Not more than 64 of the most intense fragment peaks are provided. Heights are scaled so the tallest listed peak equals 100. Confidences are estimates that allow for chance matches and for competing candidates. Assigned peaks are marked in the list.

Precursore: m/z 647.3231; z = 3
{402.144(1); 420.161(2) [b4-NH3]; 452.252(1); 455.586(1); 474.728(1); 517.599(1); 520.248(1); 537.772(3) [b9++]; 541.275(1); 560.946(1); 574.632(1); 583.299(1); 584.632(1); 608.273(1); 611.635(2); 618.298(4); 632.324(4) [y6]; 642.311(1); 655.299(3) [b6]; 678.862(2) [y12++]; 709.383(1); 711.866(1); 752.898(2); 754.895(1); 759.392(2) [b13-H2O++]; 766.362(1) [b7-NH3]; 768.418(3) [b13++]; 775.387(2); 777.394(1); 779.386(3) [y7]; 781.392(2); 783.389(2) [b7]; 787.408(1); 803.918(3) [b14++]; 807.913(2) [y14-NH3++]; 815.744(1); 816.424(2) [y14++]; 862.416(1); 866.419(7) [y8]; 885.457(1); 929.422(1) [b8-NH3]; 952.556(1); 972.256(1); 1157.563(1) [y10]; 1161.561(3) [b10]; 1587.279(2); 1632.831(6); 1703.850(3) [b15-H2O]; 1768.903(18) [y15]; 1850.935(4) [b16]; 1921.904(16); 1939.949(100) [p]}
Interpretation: GNHQFAKYKSFKVADEA (confidence 99%)
Theoretical neutral mass: 1938.9588 Da
Share of listed intensity explained: 72%
Backbone bonds with an ion: 11 of 16
Taxon: Homo sapiens
Precursor neutral mass: 1938.947 Da
Order not shown by the fragments: G1-N2, Q4-F5, Y8-K9, K12-V13, D15-E16

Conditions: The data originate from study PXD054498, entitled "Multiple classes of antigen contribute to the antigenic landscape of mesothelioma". This sample is of Homo sapiens origin. Sample conditions: material: pleural effusion cells; clinical group: epithelioid malignant pleural mesothelioma; extract: HLA class I peptides (W6/32 immunoprecipitation). Enzyme: none (no digestion step). The instrument used was Bruker Daltonics timsTOF series.